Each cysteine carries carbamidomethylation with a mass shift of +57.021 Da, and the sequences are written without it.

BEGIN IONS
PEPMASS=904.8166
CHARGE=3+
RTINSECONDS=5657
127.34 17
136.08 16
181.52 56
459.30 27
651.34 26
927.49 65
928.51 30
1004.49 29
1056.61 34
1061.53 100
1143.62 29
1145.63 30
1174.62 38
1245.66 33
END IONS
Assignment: KPASASAGASVPASALTALGGLDMEALQK (tentative)
Ion assignments:
1061.53 → y10
927.49 → b11
1174.62 → y11
1245.66 → y12
1004.49 → y9
459.30 → y4

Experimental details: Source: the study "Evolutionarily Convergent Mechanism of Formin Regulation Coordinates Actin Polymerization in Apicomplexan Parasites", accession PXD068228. The biological material was derived from Toxoplasma gondii ME49. The peptides come from proteins digested with trypsin. The data come from Orbitrap Eclipse.